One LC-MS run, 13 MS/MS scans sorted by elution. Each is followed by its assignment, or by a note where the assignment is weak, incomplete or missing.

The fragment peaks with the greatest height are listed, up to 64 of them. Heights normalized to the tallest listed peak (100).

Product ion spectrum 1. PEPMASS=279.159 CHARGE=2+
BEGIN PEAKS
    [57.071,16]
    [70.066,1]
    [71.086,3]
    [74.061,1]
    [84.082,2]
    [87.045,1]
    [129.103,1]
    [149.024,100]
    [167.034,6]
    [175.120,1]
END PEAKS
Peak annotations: no ion series assigned
Candidate: unidentified
Observed mass: 556.303 Da

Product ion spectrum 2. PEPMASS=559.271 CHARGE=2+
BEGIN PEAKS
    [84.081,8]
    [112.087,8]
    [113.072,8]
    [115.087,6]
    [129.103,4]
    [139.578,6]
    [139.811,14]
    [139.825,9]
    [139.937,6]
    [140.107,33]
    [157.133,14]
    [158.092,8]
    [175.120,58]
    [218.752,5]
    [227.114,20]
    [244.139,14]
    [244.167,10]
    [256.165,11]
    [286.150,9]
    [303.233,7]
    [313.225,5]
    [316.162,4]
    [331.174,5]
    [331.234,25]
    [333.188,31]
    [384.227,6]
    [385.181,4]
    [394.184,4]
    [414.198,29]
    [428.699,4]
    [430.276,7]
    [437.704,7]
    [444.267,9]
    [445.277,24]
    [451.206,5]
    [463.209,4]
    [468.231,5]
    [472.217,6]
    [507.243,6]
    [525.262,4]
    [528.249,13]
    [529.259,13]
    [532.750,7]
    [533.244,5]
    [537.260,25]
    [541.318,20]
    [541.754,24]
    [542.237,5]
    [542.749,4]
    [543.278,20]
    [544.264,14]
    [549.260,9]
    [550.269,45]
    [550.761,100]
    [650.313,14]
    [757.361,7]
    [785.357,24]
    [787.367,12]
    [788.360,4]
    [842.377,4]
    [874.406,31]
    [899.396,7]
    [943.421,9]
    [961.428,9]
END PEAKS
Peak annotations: 175.120 y1; 333.188 y3; 549.260 y5; 650.313 y6; 787.367 y7; 394.184 y7++; 874.406 y8; 437.704 y8++; 244.139 b2; 331.174 b3; 468.231 b4; 785.357 b7; 842.377 b8; 943.421 b9; 472.217 b9++; 158.092 y1-NH3; 316.162 y3-NH3; 385.181 y7-H2O++; 428.699 y8-H2O++; 507.243 y9-NH3++; 227.114 b2-NH3; 451.206 b4-NH3; 463.209 b9-H2O++; 757.361 a7; 550.269 prec-H2O++; 550.761 prec-NH3++; 112.087 Imm-R-NH3
Candidate: SRSHTSEGTR, probability 99%
Modified residues: none
Protein's organism: Homo sapiens
Observed mass: 1116.527 Da

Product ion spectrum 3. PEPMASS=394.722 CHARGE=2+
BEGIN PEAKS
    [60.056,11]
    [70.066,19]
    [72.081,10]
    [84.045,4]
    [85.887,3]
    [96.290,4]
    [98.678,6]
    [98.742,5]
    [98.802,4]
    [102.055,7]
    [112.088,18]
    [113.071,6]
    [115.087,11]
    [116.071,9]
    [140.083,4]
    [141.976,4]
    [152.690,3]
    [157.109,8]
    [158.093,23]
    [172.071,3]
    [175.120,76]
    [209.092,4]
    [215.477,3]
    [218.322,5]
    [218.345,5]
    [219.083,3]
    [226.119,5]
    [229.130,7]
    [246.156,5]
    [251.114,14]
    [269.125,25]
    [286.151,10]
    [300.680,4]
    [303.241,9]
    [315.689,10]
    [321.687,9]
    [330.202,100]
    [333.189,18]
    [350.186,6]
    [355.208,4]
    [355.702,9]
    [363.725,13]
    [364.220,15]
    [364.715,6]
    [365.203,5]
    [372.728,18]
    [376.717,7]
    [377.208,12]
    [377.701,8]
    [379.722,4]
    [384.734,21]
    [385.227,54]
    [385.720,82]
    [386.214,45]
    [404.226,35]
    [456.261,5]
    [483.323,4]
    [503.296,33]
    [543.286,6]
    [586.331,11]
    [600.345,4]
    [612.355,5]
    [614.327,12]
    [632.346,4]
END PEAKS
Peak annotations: 175.120 y1; 246.156 y2; 333.189 y3; 404.226 y4; 503.296 y5; 330.202 y6++; 286.151 b2; 456.261 b4; 543.286 b5; 614.327 b6; 157.109 y1-H2O; 158.093 y1-NH3; 229.130 y2-NH3; 321.687 y6-NH3++; 269.125 b2-NH3; 102.055 a1; 586.331 a6; 385.720 prec-H2O++; 386.214 prec-NH3++; 72.081 Imm-V; 84.045 Imm-E-H2O; 112.088 Imm-R-NH3
Candidate: ERVASAR, probability 99%
Modified residues: none
Protein's organism: Homo sapiens
Observed mass: 787.429 Da

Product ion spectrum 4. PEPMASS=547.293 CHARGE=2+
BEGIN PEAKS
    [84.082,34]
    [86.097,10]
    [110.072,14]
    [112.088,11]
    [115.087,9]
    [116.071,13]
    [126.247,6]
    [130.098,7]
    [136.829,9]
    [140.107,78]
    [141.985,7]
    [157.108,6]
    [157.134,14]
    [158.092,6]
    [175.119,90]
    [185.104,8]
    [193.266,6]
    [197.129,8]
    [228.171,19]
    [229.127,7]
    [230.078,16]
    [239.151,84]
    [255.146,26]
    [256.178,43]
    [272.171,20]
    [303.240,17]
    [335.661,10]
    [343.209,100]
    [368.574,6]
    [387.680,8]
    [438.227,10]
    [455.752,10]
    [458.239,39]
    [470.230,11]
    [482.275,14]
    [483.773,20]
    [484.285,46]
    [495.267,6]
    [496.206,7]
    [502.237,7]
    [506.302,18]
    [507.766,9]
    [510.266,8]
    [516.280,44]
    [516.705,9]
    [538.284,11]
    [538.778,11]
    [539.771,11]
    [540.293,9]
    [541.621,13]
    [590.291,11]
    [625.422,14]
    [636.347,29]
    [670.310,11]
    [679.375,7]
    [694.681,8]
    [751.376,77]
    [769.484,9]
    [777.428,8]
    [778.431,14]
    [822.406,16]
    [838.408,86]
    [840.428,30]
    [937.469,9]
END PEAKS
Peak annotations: 175.119 y1; 272.171 y2; 343.209 y3; 458.239 y4; 670.310 y6; 335.661 y6++; 838.408 y8; 256.178 b2; 636.347 b6; 751.376 b7; 822.406 b8; 157.108 y1-H2O; 158.092 y1-NH3; 255.146 y2-NH3; 239.151 b2-NH3; 538.284 prec-H2O++; 538.778 prec-NH3++; 496.206 internal PAPDD; 112.088 Imm-R-NH3
Candidate: VRPAPDDAPR, probability 99%
Modified residues: none
Protein's organism: Homo sapiens
Observed mass: 1092.571 Da

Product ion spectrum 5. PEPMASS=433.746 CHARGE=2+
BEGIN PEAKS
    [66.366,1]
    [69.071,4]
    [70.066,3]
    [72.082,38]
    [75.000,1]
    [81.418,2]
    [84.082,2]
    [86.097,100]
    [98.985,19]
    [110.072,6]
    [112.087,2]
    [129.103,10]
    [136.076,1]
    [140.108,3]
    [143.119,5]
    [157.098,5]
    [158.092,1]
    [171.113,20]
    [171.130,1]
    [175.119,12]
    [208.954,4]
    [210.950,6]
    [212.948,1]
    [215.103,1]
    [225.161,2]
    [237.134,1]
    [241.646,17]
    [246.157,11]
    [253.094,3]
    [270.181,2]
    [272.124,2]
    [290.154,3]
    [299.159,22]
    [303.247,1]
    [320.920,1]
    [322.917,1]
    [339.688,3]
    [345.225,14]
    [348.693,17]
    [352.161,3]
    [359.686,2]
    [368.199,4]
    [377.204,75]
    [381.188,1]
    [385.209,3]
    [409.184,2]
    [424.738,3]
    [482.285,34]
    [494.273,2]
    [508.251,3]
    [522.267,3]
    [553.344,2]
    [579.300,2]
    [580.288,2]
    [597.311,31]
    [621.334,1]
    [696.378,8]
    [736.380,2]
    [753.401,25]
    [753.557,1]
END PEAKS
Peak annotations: 175.119 y1; 246.157 y2; 345.225 y3; 482.285 y4; 241.646 y4++; 597.311 y5; 299.159 y5++; 696.378 y6; 348.693 y6++; 753.401 y7; 377.204 y7++; 171.113 b2; 270.181 b3; 385.209 b4; 522.267 b5; 621.334 b6; 158.092 y1-NH3; 579.300 y5-H2O; 580.288 y5-NH3; 290.154 y5-H2O++; 339.688 y6-H2O++; 736.380 y7-NH3; 368.199 y7-H2O++; 143.119 a2; 494.273 a5; 424.738 prec-H2O++; 129.103 internal GV-CO; 157.098 internal GV; 215.103 internal VD; 237.134 internal HV; 253.094 internal DH; 272.124 internal GVD; 352.161 internal VDH; 409.184 internal GVDH; 72.082 Imm-V; 86.097 Imm-L/I; 110.072 Imm-H; 112.087 Imm-R-NH3
Candidate: IGVDHVAR, probability 99%
Modified residues: none
Protein's organism: Homo sapiens
Observed mass: 865.477 Da

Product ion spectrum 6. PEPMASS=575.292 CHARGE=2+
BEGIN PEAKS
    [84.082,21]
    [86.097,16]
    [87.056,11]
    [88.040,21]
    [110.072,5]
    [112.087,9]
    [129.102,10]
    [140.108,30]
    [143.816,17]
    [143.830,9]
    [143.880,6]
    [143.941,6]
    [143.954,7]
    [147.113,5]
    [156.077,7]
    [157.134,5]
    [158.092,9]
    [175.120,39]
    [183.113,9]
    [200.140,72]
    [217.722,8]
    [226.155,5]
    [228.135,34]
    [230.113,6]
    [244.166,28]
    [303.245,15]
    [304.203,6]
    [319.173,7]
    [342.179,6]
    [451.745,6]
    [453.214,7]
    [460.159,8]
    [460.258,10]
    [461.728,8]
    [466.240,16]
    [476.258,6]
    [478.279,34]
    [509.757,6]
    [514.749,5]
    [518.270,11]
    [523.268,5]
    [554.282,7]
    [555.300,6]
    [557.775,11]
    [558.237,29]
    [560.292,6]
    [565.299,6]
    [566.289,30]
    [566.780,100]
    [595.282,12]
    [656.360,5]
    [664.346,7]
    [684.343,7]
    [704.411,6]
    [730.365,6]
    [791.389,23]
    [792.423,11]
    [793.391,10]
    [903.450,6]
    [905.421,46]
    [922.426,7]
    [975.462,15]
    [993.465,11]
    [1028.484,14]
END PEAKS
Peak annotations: 175.120 y1; 319.173 y3; 466.240 y4; 595.282 y5; 461.728 y8++; 518.270 y9++; 228.135 b2; 342.179 b3; 555.300 b5; 684.343 b6; 975.462 b9; 158.092 y1-NH3; 791.389 y7-NH3; 905.421 y8-NH3; 453.214 y8-NH3++; 509.757 y9-NH3++; 87.056 a1; 200.140 a2; 566.289 prec-H2O++; 566.780 prec-NH3++; 86.097 Imm-L/I; 112.087 Imm-R-NH3
Candidate: NLNGREFSGR, probability 99%
Modified residues: none
Observed mass: 1148.569 Da

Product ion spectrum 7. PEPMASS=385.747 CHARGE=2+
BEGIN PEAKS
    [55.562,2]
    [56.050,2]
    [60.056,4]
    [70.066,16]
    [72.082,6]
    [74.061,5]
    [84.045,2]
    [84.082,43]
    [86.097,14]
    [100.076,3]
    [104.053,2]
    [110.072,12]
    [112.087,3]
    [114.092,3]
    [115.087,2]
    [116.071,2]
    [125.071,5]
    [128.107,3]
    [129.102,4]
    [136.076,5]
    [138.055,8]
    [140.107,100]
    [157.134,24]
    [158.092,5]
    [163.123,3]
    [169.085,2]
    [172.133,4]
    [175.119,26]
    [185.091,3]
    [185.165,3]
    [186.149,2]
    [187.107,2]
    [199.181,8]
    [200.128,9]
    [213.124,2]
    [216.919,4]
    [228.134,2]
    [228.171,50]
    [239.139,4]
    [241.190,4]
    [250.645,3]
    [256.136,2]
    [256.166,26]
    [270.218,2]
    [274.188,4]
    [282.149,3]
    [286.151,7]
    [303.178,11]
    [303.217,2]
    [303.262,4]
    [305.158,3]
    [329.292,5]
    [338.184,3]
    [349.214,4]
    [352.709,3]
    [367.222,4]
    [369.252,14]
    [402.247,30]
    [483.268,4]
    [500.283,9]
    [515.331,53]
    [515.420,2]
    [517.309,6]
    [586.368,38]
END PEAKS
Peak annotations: 175.119 y1; 303.178 y2; 402.247 y3; 515.331 y4; 586.368 y5; 256.166 b3; 369.252 b4; 158.092 y1-NH3; 286.151 y2-NH3; 157.134 a2; 228.171 a3; 228.134 internal VQ; 72.082 Imm-V; 84.045 Imm-Q-NH3; 86.097 Imm-L/I; 112.087 Imm-R-NH3
Candidate: LAALVQR, probability 85%
Modified residues: none
Protein's organism: Homo sapiens
Observed mass: 769.479 Da

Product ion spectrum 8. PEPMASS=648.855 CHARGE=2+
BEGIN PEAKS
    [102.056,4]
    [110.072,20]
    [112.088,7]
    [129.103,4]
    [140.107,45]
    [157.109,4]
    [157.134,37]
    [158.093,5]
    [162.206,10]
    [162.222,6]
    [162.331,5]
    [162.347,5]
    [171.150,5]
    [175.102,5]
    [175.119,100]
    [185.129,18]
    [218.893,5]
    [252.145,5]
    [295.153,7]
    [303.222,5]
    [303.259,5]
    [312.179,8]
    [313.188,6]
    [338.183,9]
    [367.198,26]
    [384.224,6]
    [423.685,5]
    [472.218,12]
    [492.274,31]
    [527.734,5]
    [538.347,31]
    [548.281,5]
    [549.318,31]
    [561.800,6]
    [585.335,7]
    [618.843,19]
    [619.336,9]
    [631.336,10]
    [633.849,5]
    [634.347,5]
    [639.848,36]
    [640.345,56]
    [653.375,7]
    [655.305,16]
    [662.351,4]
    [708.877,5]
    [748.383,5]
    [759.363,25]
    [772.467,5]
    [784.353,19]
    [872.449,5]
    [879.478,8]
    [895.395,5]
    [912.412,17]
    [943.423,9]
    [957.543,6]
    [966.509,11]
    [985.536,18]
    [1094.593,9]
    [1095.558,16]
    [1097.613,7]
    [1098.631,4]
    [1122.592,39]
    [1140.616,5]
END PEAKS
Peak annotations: 175.119 y1; 312.179 y2; 538.347 y4; 653.375 y5; 492.274 y8++; 185.129 b2; 759.363 b7; 872.449 b8; 985.536 b9; 1122.592 b10; 561.800 b10++; 157.109 y1-H2O; 158.093 y1-NH3; 295.153 y2-NH3; 879.478 y7-NH3; 966.509 y8-NH3; 1095.558 y9-NH3; 548.281 y9-NH3++; 157.134 a2; 957.543 a9; 1094.593 a10; 639.848 prec-H2O++; 640.345 prec-NH3++; 102.056 Imm-E; 110.072 Imm-H; 112.088 Imm-R-NH3
Candidate: AIESSRDLLHR, probability 99%
Modified residues: none
Protein's organism: Homo sapiens
Observed mass: 1295.695 Da

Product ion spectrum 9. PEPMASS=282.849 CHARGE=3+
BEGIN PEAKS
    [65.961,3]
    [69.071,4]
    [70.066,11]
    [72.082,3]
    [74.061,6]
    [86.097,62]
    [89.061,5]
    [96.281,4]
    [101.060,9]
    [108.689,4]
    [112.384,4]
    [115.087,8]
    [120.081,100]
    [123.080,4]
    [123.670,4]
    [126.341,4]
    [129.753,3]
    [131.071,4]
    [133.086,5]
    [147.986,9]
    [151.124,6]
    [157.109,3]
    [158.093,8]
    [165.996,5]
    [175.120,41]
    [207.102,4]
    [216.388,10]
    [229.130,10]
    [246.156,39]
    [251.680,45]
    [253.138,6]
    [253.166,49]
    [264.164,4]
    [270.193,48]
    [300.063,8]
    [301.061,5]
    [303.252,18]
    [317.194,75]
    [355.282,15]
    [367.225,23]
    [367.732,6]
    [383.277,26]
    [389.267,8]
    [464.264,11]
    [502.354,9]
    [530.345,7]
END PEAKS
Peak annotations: 175.120 y1; 246.156 y2; 317.194 y3; 464.264 y4; 367.225 y6++; 270.193 b2; 383.277 b3; 530.345 b4; 157.109 y1-H2O; 158.093 y1-NH3; 229.130 y2-NH3; 253.166 b2-NH3; 355.282 a3; 502.354 a4; 86.097 Imm-L/I; 120.081 Imm-F
Candidate: LRIFAAR, probability 99%
Modified residues: none
Observed mass: 845.525 Da

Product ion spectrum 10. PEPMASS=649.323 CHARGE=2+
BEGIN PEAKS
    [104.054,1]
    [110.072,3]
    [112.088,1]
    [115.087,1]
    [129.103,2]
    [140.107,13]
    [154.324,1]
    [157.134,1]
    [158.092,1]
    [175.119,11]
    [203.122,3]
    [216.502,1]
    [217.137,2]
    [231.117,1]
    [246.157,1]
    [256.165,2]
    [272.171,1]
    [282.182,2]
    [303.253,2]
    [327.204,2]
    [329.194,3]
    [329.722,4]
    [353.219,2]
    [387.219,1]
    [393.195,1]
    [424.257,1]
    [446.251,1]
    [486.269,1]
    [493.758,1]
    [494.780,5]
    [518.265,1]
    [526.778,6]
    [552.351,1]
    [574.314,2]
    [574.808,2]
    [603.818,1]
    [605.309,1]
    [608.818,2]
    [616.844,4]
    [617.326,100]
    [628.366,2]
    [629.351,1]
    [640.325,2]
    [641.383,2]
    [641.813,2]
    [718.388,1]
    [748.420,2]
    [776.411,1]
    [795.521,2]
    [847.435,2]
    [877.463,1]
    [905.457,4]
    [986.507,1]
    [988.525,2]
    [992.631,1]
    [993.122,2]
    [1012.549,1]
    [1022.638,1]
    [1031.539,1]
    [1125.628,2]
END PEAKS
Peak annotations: 175.119 y1; 246.157 y2; 393.195 y3; 231.117 b2; 387.219 b3; 629.351 b5; 776.411 b6; 905.457 b7; 158.092 y1-NH3; 329.194 y3-CH4SO; 605.309 y5-CH4SO; 718.388 y6-CH4SO; 847.435 y7-CH4SO; 203.122 a2; 748.420 a6; 877.463 a7; 617.326 prec-CH4SO++; 640.325 prec-H2O++; 104.054 Imm-M; 112.088 Imm-R-NH3
Candidate: MVRELFEM[+15.9949]AR, probability 90%
Modified residues: oxidation on M8
Protein's organism: Homo sapiens
Observed mass: 1296.631 Da

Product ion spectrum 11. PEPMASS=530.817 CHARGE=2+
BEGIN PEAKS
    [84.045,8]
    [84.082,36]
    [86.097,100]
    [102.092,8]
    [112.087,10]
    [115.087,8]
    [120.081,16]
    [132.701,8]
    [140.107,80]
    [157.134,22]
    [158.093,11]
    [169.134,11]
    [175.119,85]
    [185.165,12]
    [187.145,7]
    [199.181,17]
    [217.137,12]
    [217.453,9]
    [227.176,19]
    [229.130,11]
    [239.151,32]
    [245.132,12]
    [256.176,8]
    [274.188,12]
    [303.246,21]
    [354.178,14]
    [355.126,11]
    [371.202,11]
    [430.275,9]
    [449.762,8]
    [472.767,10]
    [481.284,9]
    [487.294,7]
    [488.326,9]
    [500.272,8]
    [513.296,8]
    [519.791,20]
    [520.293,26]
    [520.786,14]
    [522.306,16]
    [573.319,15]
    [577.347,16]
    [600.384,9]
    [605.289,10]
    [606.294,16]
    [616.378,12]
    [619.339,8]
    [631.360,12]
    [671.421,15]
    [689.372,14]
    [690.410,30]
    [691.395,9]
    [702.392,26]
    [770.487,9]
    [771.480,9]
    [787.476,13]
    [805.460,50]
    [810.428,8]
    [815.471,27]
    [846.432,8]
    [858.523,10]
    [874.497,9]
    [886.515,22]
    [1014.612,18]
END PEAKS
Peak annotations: 175.119 y1; 430.275 y4; 577.347 y5; 805.460 y7; 481.284 y8++; 256.176 b2; 371.202 b3; 631.360 b5; 702.392 b6; 815.471 b7; 886.515 b8; 158.093 y1-NH3; 229.130 y2-NH3; 472.767 y8-NH3++; 239.151 b2-NH3; 354.178 b3-NH3; 858.523 a8; 522.306 prec-NH3++; 86.097 Imm-L/I; 112.087 Imm-R-NH3; 120.081 Imm-F
Candidate: VRDLFALAR, probability 99%
Modified residues: none
Protein's organism: Homo sapiens
Observed mass: 1059.619 Da

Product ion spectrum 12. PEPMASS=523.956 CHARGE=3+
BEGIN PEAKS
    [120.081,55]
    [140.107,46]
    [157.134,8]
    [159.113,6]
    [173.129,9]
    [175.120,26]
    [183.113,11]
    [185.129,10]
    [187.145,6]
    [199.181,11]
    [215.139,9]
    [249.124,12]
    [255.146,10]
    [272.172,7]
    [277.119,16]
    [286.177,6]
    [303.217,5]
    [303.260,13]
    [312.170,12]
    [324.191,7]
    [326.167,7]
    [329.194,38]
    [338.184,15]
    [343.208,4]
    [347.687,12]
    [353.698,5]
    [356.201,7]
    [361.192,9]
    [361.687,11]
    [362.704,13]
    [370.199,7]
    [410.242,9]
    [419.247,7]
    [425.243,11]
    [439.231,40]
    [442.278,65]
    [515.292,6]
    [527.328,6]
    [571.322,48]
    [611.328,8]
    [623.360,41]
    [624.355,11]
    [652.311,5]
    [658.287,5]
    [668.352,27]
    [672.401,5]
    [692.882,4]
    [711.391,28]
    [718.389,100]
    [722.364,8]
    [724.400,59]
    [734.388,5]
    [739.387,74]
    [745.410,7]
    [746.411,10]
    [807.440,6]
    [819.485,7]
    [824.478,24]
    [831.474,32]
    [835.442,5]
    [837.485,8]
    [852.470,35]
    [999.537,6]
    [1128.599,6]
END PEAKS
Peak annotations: 175.120 y1; 272.172 y2; 329.194 y3; 442.278 y4; 571.322 y5; 718.389 y6; 831.474 y7; 343.208 b3; 611.328 b6; 668.352 b7; 739.387 b8; 370.199 b8++; 852.470 b9; 999.537 b10; 255.146 y2-NH3; 312.170 y3-NH3; 326.167 b7-NH3++; 722.364 b8-NH3; 361.192 b8-H2O++; 361.687 b8-NH3++; 835.442 b9-NH3; 159.113 a2; 711.391 a8; 824.478 a9; 157.134 internal AI-CO; 185.129 internal AI; 249.124 internal FE-CO; 277.119 internal FE; 120.081 Imm-F
Candidate: SVRGPNGAIFELGPR, probability 99%
Modified residues: none
Protein's organism: Homo sapiens
Observed mass: 1568.846 Da

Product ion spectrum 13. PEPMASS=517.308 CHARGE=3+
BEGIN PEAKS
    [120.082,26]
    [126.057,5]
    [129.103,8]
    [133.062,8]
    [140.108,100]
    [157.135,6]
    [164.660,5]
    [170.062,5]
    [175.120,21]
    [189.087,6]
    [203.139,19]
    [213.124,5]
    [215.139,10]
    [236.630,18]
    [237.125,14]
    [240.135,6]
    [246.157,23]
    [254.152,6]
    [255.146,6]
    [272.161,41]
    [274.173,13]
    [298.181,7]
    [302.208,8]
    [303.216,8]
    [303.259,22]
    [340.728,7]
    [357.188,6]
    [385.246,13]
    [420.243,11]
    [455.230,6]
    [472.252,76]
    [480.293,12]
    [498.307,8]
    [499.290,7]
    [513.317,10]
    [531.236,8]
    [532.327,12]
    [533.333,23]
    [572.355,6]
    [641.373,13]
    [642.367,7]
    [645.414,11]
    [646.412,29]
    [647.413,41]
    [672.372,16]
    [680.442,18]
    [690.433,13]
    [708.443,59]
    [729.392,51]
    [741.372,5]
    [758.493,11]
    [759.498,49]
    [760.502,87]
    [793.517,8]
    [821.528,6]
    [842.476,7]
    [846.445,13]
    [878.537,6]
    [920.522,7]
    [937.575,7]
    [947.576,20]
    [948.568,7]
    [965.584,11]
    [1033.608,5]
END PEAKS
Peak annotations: 175.120 y1; 246.157 y2; 472.252 y4; 236.630 y4++; 672.372 y6; 729.392 y7; 842.476 y8; 498.307 b4; 298.181 b5++; 708.443 b6; 821.528 b7; 965.584 b9; 357.188 y3-H2O; 455.230 y4-NH3; 480.293 b4-H2O; 690.433 b6-H2O; 947.576 b9-H2O; 215.139 a2
Candidate: ELRVPLIGSLPEAR, probability 99%
Modified residues: none
Protein's organism: Homo sapiens
Observed mass: 1548.902 Da

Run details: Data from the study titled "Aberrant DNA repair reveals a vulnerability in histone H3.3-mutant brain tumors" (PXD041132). organism=Homo sapiens. Protease used: trypsin. The mass spectrometer used was Q Exactive HF, with HCD as the fragmentation method.